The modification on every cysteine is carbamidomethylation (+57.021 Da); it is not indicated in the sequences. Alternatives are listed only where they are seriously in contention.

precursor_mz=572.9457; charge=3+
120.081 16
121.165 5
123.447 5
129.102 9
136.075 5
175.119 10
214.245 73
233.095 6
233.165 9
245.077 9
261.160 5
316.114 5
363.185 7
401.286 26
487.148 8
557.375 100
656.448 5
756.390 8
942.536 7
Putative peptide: EMDEAQAGDNVGVLLR
Match confidence: fairly confident
Modified residues: none; Molecular formula: C70H117N21O27S; Calculated mass: 1715.8148 Da; Explained intensity: 55%; Bonds covered: 5 of 15; From protein: Elongation factor Tu (tuf, B9L7I8); Position in protein: 270-285; Precursor neutral mass: 1715.815 Da; Residues whose order the peaks leave open: E1-A7, G8-N10, G12-V13
Assignments: 175.119 -> y1 | 401.286 -> y3 | 557.375 -> y5 | 656.448 -> y6 | 942.536 -> y9 | 487.148 -> b4-H2O | 233.095 -> a2 | 245.077 -> int. DE | 316.114 -> int. DEA

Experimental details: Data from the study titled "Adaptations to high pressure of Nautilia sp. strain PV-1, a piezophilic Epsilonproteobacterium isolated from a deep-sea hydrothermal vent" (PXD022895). Material from Nautilia sp. PV-1 was analysed. Experimental condition: strain: PV-1; material: cells; genome: NZ_CP026530. The proteins were cleaved with trypsin. MS instrument: Q Exactive HF.